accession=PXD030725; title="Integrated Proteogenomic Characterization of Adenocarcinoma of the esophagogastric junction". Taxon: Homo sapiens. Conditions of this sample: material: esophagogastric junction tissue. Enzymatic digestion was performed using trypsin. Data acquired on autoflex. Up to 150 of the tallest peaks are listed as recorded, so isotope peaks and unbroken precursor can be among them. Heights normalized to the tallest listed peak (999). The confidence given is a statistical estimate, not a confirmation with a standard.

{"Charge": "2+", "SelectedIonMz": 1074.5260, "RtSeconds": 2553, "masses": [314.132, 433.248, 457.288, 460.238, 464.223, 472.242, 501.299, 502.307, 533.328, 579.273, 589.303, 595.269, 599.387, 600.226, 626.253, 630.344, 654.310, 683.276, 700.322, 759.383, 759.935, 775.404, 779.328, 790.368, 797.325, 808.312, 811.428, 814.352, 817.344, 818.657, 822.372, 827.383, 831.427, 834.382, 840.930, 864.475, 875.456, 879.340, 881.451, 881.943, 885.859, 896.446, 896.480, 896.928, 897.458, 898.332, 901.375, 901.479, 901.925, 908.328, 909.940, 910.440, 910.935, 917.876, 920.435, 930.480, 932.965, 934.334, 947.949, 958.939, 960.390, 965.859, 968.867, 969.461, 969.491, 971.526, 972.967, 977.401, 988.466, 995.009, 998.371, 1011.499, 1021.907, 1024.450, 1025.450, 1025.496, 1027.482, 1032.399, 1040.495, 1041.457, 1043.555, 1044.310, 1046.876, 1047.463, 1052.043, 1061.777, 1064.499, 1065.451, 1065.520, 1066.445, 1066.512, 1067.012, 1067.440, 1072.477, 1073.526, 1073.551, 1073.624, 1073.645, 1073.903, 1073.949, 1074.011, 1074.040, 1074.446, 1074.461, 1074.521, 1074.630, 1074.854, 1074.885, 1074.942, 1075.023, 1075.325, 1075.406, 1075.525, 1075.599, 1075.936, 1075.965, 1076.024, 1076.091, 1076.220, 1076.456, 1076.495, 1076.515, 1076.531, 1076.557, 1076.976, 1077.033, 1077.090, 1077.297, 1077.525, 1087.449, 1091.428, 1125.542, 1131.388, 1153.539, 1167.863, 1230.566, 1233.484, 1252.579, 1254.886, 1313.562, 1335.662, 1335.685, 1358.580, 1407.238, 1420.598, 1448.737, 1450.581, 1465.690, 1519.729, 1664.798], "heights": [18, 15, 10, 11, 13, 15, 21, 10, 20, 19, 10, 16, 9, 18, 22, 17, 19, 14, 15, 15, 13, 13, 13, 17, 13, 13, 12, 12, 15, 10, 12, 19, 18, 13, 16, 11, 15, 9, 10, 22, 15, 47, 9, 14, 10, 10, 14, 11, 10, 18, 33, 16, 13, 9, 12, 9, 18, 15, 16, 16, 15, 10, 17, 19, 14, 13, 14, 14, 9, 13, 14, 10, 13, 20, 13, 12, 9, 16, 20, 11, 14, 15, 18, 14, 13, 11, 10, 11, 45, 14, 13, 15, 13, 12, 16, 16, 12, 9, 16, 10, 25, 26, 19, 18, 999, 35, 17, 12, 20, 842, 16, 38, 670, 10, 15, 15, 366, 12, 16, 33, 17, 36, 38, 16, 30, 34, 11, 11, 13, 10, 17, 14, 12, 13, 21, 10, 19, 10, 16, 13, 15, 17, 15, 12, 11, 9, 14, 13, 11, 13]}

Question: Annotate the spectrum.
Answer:
501.299 y5
502.307 y5 13C
595.269 b6-H2O
630.344 y6
700.322 b7
759.383 y7
797.325 b8-NH3
814.352 b8
896.446 y8
909.940 y17 2+
910.440 y17 2+ 13C
910.935 y17 2+ 13C2
920.435 b17-H2O 2+
958.939 y18-NH3 2+
972.967 b18 2+
1065.520 precursor-H2O 2+
1074.521 precursor 2+
1125.542 a11
1153.539 b11
1252.579 b12
1448.737 y13
1664.798 y15

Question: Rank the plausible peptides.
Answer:
- TLDGPESNPLEVHEEPLSGK	almost certain